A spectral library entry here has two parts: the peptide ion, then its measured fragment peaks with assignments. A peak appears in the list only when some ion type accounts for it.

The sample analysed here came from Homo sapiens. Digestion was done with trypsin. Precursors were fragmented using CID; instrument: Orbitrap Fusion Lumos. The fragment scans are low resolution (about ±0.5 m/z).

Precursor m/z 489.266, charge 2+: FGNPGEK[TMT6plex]
205.1;5.9%[b2] 319.2;35.3%[b3] 330.3;47.4%[y4^2] 376.3;28.2%[y1] 377.2;3.2%[y1 M+1]
387.4;32.1%[y5^2] 399.2;3.9%[b4-17] 456.2;2.9%[b5-17] 480.2;12.6%[precursor-18^2] 505.4;7.6%[y2]
506.4;1.3%[y2 M+1] 562.3;11.2%[y3] 563.4;2.6%[y3 M+1] 585.3;7.6%[b6-17] 586.2;2.1%[b6-17 M+1]
602.3;8.1%[b6] 603.2;1.8%[b6 M+1] 659.4;100.0%[y4] 660.4;18.6%[y4 M+1]
Certainty: 98%

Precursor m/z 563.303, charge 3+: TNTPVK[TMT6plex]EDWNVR
216.0;10.9%[b2] 300.1;2.6%[b3-17] 317.1;9.0%[b3] 371.3;2.9%[y3-17] 426.9;6.0%[b6-18^2]
458.0;9.3%[y9^3] 485.7;39.7%[y10-18^3] 491.7;26.3%[y10^3 or b7-18^2] 500.2;4.0%[b7^2] 548.8;8.3%[b8-18^2]
557.4;77.9%[precursor-18^3] 574.3;5.9%[y4] 575.3;1.6%[y4 M+1] 588.4;7.5%[y7^2] 686.5;100.0%[y9^2]
689.3;6.1%[y5] 690.3;1.2%[y5 M+1] 737.0;41.2%[y10^2] 818.4;4.8%[y6]
Certainty: 99%

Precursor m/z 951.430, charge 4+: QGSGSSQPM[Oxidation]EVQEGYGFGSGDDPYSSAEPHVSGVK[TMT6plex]
376.4;4.8%[y1] 477.0;12.9%[y7^2] 541.6;10.5%[y8^2] 614.2;13.9%[b7-18] 619.3;5.5%[y4]
632.2;18.0%[b7] 633.2;8.8%[b7 M+1] 654.7;8.5%[y17^3] 718.4;4.7%[y5] 722.6;13.9%[y19^3]
741.7;28.1%[y20^3] 794.1;51.8%[y13^2] 814.7;21.6%[y22^3] 820.0;22.9%[b16^2] 851.6;38.5%[y14^2]
858.0;10.2%[y23^3] 893.3;9.9%[b17^2] 900.7;62.0%[y24^3] 909.2;30.0%[y15^2] 922.0;15.8%[b18^2]
933.8;29.6%[y25^3] 934.5;9.8%[y7-18] 937.7;41.2%[y16^2] 981.2;48.4%[y17^2] 988.4;6.2%[b10-17]
1000.7;8.8%[y18-18^2] 1009.7;97.4%[y18^2] 1058.3;100.0%[y28^3] 1083.2;22.9%[y19^2] 1087.5;6.0%[b11-17]
1102.7;12.1%[y20-18^2] 1104.5;24.9%[b11] 1105.5;20.7%[b11 M+1] 1111.7;69.7%[y20^2] 1232.5;9.4%[b12]
1426.5;8.5%[b28^2] 1581.7;8.7%[b15] 1582.6;5.9%[b15 M+1]
Certainty: 99%

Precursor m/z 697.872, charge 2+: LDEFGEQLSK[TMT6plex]
229.1;3.8%[b2] 358.2;4.9%[b3] 376.2;33.9%[y1] 377.1;3.9%[y1 M+1] 463.3;100.0%[y2]
464.2;10.1%[y2 M+1] 505.2;7.1%[b4] 506.1;1.5%[b4 M+1] 519.4;14.1%[y7^2] 544.2;4.3%[b5-18]
558.3;3.1%[y3-18] 562.3;2.0%[b5] 576.4;47.5%[y3] 577.3;5.3%[y3 M+1] 583.9;10.8%[y8^2]
673.3;10.1%[b6-18] 674.4;1.8%[b6-18 M+1] 686.4;5.9%[y4-18] 687.4;5.9%[y4-17] 688.9;19.4%[precursor-18^2]
704.4;21.0%[y4] 705.4;3.0%[y4 M+1] 801.3;5.1%[b7-18] 819.3;19.1%[b7] 820.3;4.3%[b7 M+1]
833.5;10.9%[y5] 834.4;2.7%[y5 M+1] 890.5;27.5%[y6] 891.4;4.7%[y6 M+1] 904.4;2.2%[a8]
914.4;8.8%[b8-18] 932.4;44.5%[b8] 933.4;8.4%[b8 M+1] 1001.5;7.4%[b9-18] 1019.5;13.4%[b9 or y7-18]
1037.6;10.5%[y7] 1038.5;1.7%[y7 M+1]
Certainty: 99%

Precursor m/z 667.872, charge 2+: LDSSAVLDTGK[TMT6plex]
316.2;3.3%[b3] 376.3;20.9%[y1] 433.3;59.6%[y2] 434.4;2.5%[y2 M+1] 456.2;6.8%[b5-18]
474.2;15.0%[b5] 534.4;42.8%[y3] 535.4;3.8%[y3 M+1] 553.8;8.2%[y9^2] 555.3;20.2%[b6-18]
556.2;2.3%[b6-18 M+1] 573.3;44.7%[b6] 574.3;4.1%[b6 M+1] 631.4;7.9%[y4-18] 649.4;92.3%[y4]
650.4;20.7%[y4 M+1] 659.0;50.5%[precursor-18^2] 686.4;19.9%[b7] 687.3;3.9%[b7 M+1] 762.5;100.0%[y5]
763.5;16.8%[y5 M+1] 783.4;3.7%[b8-18] 801.4;25.5%[b8] 802.4;4.9%[b8 M+1] 861.6;40.4%[y6]
862.5;7.2%[y6 M+1] 884.5;7.8%[b9-18] 885.5;1.8%[b9-18 M+1] 902.5;23.2%[b9] 903.4;5.1%[b9 M+1]
932.6;7.8%[y7] 941.5;5.2%[b10-18] 959.5;10.3%[b10] 960.5;3.2%[b10 M+1]
Certainty: 99%

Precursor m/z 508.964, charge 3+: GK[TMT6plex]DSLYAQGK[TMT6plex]
281.2;12.9%[y3^2] 316.7;17.9%[y4^2] 365.7;5.1%[b5^2] 376.3;14.6%[y1] 377.2;2.1%[y1 M+1]
398.3;20.6%[y5^2 or b2-17] 433.3;90.7%[y2] 434.3;11.9%[y2 M+1] 438.3;14.8%[b6-18^2] 447.3;34.2%[b6^2]
473.9;24.9%[b7-18^2] 482.8;73.5%[b7^2] 503.1;15.0%[precursor-18^3] 530.3;5.8%[b3] 531.4;2.5%[b3 M+1]
538.0;33.5%[b8-18^2] 544.4;4.3%[y3-17] 545.3;1.4%[y3-17 M+1] 546.9;100.0%[b8^2] 561.4;47.7%[y3]
562.4;7.0%[y3 M+1] 575.3;15.6%[b9^2] 615.4;2.5%[y4-17] 632.4;21.8%[y4] 633.4;3.7%[y4 M+1]
730.4;16.8%[b5] 731.4;5.5%[b5 M+1] 795.5;5.8%[y5] 796.4;1.7%[y5 M+1] 893.5;13.5%[b6]
894.5;3.7%[b6 M+1] 964.5;6.3%[b7] 965.6;2.0%[b7 M+1]
Certainty: 99%